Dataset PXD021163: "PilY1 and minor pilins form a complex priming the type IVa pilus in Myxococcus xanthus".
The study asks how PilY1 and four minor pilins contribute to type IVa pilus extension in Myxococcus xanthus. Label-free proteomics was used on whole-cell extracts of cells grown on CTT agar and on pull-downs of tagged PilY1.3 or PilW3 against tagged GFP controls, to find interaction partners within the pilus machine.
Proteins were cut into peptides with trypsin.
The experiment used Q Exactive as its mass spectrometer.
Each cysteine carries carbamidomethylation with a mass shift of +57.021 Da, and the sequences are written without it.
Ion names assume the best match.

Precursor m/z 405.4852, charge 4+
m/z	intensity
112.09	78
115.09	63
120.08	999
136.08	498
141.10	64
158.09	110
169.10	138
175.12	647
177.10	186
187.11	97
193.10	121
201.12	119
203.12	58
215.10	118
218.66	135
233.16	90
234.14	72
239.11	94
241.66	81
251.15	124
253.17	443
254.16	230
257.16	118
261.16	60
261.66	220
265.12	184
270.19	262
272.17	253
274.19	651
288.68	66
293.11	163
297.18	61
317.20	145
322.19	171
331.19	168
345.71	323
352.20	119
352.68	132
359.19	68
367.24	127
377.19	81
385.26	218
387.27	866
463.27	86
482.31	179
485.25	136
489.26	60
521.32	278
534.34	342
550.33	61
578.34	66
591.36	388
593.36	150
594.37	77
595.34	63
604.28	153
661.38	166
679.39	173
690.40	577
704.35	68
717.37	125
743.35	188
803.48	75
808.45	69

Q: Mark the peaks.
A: y1 +R = 175.12 | y2 +P = 272.17 | y3 +L = 385.26 | y4++ +H = 261.66 | y5 +A = 593.36 | y5++ = 297.18 | y6 +P = 690.40 | y6++ = 345.71 | y7 +L = 803.48 | b2 +VD = 215.10 | y1-NH3 = 158.09 | y2-H2O = 254.16 | a2 = 187.11 | int. AHL = 322.19 | int. IHT = 352.20 | int. IHTH = 489.26 | R-NH3 immonium = 112.09

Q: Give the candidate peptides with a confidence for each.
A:
- VDIHTHLLPAHLPR | 99%
Probable second peptide in the scan: LRPPGTGFIVR [z=3] - b2 = 270.19 | y2 = 274.19 | b3 = 367.24 | y3 = 387.27 | b5 = 521.32 | y4 = 534.34 | y5 = 591.36 | b7 = 679.39